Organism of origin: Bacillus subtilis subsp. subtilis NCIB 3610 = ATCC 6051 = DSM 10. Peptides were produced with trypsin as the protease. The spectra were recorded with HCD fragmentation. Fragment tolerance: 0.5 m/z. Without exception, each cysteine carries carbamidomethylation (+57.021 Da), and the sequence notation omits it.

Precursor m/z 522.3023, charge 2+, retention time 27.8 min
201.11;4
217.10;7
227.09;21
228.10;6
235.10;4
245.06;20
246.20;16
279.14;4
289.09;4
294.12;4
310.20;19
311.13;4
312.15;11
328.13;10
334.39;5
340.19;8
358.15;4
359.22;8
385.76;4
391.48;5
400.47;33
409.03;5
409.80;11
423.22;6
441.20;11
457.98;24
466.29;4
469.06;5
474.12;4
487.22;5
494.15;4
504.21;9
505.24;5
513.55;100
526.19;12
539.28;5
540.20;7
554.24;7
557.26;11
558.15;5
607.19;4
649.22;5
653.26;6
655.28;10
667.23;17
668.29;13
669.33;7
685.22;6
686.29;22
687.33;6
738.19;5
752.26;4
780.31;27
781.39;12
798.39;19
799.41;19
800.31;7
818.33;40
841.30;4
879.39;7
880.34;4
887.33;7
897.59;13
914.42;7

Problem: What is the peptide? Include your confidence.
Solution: EDIEK[+70.0419]LVK
Certainty: fairly confident, 85%

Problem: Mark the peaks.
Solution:
217.10: a2
227.09: b2-18
245.06: b2
340.19: b3-18
358.15: b3
359.22: y3
400.47: y6^2+
457.98: y7^2+
487.22: b4
513.55: prec-18^2+
557.26: y4
558.15: y4 iso1
667.23: b5-18
685.22: b5
686.29: y5
687.33: y5 iso1
780.31: b6-18
798.39: b6
799.41: y6
800.31: y6 iso1
879.39: b7-18
897.59: b7 or y7-17
914.42: y7

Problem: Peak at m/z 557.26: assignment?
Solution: The m/z 557.26 peak is y4, meaning the last 4 residues (KLVK), charge 1+.

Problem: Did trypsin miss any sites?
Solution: Missed sites: 0.